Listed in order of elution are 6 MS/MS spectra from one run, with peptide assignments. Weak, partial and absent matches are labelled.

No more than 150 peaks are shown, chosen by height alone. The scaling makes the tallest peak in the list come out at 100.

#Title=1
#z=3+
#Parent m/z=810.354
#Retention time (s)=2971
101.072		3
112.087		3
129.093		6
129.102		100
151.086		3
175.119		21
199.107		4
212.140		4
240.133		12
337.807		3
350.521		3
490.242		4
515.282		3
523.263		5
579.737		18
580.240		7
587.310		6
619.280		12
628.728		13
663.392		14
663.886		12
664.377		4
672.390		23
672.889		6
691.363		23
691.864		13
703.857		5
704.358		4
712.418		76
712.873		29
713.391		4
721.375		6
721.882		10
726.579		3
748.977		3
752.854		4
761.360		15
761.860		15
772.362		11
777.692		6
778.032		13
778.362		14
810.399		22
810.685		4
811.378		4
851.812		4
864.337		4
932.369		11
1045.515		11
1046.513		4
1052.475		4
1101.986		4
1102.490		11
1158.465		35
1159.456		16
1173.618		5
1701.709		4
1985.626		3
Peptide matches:
1. KTGGSKQQTEKPES[Phospho]EDEWER (0.90)
Explained peaks:
175.119	y1
490.242	y3
619.280	y4
628.728	y9^2+
1045.515	b10
523.263	b10^2+
1173.618	b11
587.310	b11^2+
932.369	y7-H3PO4
1158.465	y9-H3PO4
579.737	y9-H3PO4^2+
1101.986	y19-H3PO4^2+
212.140	b2-H2O
691.363	b13-H2O^2+
777.692	parent-H3PO4^3+
101.072	Q immonium
112.087	R-NH3 immonium
580.240	y9-H3PO4^2+ isotope
691.864	b13-H2O^2+ isotope
778.032	parent-H3PO4^3+ isotope
778.362	parent-H3PO4^3+ 2nd isotope
1046.513	b10 isotope

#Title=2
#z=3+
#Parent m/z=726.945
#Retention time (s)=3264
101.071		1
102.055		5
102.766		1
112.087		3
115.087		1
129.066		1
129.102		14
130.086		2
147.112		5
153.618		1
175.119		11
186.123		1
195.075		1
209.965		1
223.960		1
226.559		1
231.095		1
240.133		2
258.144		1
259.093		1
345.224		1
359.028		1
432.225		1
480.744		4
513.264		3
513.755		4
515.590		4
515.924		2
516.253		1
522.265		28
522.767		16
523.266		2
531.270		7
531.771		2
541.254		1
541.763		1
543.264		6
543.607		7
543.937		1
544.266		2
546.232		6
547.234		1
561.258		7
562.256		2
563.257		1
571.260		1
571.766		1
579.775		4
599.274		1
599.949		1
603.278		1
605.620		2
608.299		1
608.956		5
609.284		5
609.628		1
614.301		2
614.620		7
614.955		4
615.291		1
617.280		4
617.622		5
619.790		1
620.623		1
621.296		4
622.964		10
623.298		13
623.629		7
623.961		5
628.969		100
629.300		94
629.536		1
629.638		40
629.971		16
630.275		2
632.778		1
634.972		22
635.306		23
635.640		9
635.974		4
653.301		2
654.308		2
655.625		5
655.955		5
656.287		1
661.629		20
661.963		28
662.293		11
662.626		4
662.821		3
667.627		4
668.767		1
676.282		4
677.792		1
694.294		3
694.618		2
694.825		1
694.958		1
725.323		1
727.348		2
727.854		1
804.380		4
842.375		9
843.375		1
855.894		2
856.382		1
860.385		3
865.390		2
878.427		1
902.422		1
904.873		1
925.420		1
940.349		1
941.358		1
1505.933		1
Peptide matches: no reliable match

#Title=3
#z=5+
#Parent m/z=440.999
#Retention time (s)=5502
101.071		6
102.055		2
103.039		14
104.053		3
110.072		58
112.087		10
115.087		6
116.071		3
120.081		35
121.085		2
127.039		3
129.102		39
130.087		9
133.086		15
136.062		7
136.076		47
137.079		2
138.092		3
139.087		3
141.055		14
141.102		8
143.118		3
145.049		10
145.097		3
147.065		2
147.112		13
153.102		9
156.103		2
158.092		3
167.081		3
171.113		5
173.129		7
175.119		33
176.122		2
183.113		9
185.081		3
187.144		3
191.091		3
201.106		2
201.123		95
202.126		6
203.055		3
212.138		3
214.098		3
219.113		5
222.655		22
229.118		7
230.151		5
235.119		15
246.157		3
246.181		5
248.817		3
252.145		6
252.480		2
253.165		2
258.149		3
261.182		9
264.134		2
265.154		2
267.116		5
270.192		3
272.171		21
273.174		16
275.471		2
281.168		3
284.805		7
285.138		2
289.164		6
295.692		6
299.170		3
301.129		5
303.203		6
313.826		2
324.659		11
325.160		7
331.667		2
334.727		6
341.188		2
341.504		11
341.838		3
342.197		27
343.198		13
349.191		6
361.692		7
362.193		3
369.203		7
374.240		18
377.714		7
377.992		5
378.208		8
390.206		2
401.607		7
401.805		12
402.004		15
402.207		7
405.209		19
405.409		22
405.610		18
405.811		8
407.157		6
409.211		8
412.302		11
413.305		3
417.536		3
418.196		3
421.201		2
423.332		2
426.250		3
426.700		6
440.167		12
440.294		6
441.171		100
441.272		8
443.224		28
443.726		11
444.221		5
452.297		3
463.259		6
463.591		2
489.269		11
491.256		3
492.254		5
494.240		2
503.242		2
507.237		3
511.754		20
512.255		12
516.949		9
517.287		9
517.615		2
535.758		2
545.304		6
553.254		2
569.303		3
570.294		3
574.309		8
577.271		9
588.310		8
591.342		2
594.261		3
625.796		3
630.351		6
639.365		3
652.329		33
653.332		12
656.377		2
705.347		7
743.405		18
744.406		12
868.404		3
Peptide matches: unassigned

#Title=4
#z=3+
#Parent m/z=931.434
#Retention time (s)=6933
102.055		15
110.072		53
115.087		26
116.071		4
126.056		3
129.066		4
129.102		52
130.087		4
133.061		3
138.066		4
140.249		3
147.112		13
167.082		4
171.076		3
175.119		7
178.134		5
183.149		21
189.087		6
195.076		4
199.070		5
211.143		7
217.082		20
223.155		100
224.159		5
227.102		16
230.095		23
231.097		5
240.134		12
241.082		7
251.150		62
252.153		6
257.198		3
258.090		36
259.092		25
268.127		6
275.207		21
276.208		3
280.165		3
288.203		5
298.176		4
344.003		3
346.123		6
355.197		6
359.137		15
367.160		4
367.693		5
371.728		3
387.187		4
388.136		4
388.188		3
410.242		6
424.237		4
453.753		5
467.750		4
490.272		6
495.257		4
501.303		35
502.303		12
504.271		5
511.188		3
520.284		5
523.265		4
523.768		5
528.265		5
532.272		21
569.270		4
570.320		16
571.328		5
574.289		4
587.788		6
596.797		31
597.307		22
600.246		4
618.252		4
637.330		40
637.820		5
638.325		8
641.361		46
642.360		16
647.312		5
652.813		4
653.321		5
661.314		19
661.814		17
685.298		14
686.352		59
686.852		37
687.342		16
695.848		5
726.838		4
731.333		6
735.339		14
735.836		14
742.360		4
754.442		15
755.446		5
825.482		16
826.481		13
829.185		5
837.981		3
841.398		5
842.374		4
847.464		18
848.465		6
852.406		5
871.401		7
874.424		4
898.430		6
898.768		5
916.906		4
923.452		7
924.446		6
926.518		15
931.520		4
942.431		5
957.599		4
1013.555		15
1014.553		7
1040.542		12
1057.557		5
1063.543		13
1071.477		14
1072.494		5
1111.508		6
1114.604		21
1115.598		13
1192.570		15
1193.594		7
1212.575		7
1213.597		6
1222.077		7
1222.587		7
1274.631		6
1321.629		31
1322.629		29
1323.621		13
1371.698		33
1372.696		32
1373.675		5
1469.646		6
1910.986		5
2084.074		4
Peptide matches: unassigned

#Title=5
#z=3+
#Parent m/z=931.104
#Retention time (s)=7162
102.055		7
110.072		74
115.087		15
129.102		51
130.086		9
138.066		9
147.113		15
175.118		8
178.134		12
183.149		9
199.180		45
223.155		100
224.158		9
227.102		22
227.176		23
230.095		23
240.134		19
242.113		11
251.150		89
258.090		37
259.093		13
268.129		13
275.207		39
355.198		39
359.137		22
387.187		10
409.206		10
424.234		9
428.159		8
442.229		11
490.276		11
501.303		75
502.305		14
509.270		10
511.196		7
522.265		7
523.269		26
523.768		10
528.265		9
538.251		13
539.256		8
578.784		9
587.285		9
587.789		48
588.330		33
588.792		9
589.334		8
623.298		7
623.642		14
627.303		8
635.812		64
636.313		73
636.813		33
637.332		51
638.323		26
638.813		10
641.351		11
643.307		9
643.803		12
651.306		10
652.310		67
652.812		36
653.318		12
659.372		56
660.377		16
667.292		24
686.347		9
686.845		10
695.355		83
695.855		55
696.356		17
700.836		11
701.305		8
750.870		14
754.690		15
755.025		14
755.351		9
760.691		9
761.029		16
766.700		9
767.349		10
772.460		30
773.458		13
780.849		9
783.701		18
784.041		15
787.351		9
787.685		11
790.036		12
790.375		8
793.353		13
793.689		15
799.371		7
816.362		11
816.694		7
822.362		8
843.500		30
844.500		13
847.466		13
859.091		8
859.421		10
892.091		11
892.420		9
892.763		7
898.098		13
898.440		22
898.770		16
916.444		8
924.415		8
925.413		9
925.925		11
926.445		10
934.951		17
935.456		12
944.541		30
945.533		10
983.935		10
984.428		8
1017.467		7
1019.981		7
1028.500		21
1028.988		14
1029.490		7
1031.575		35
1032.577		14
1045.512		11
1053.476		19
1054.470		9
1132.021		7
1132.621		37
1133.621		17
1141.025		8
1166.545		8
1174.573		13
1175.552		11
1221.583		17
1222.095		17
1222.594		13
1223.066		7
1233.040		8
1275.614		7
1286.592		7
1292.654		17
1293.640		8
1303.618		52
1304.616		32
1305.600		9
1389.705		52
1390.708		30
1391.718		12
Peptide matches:
1. AFPGPRARDYNPYPYSDAINTYDK (0.25)
2. [Acetyl]-PSPLGPPC[Carbamidomethyl]LPVM[Oxidation]DPETTLEEPETAR (0.20)
The evidence is split between these peptides.
Explained peaks (top candidate):
147.113	y1
1286.592	y11
643.803	y11^2+
623.298	b11^2+
1019.981	b18^2+
129.102	y1-H2O
130.086	y1-NH3
822.362	y14-NH3^2+
1175.552	b21-NH3^2+

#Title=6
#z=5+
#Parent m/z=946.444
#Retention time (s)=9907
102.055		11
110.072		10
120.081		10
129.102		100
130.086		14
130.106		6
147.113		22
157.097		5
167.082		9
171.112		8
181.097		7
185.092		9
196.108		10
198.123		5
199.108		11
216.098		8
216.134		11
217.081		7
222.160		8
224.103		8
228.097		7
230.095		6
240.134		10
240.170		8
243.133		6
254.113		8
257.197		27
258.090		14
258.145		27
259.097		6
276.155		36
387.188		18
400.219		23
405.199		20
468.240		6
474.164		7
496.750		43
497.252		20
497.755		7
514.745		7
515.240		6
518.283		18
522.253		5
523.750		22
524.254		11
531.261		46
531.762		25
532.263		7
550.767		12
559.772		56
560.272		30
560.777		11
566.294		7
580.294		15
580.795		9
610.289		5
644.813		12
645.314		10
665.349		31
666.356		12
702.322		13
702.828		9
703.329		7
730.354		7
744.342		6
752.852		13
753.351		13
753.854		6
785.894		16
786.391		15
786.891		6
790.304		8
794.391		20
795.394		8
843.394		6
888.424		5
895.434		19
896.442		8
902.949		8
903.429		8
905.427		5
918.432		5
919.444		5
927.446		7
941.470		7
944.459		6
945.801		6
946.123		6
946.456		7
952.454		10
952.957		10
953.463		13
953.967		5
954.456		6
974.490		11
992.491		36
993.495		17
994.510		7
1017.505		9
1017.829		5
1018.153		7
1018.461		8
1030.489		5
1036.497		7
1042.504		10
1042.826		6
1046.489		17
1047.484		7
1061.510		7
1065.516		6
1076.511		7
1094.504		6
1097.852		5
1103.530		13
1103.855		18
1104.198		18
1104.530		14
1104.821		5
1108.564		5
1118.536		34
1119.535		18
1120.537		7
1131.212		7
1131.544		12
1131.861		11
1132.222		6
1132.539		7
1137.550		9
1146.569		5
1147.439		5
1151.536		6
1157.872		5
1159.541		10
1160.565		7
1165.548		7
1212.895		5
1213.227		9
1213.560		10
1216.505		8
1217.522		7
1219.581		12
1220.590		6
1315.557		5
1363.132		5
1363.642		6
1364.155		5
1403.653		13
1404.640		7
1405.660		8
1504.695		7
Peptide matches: unknown

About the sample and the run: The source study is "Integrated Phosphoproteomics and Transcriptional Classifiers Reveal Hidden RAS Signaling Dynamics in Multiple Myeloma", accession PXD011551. Organism of origin: Homo sapiens. Digestion was done with trypsin. Setup: Q Exactive Plus, HCD.